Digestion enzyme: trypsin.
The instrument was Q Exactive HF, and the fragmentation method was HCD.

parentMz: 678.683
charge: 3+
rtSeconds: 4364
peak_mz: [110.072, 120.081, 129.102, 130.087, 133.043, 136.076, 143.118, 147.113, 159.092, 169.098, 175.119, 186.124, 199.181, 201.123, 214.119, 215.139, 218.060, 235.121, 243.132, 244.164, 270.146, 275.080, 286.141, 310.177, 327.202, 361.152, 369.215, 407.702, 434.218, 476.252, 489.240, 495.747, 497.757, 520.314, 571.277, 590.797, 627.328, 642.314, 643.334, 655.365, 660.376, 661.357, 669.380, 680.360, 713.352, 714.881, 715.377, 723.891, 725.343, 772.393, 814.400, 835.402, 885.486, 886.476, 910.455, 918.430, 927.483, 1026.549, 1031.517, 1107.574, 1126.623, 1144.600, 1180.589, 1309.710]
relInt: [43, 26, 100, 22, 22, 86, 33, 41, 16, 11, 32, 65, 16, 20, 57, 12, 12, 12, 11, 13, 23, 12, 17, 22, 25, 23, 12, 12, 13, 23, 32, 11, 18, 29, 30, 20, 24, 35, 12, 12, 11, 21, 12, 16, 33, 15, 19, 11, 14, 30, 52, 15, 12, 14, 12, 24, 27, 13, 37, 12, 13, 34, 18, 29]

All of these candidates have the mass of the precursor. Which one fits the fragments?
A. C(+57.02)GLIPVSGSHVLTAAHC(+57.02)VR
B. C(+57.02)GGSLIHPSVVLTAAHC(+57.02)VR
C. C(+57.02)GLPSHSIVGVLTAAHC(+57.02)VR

Option B.

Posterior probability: 99%
Matched peaks: y1 +R = 175.119; y3 +C(+57.02)V = 434.218; y4 +H = 571.277; y4²⁺ = 286.141; y5 +A = 642.314; y6 +A = 713.352; y7 +T = 814.400; y7²⁺ = 407.702; y8 +L = 927.483; y9 +V = 1026.549; y12 +PSV = 1309.710; y12²⁺ = 655.365; y13²⁺ +H = 723.891; b2 +C(+57.02)G = 218.060; b3 +G = 275.080; b7 = 725.343; b11 = 1107.574; b13²⁺ +LT = 661.357; y8-NH3 = 910.455; y13-H2O²⁺ = 714.881; y13-NH3²⁺ = 715.377; b10-H2O²⁺ = 495.747; a1 = 133.043; immonium H = 110.072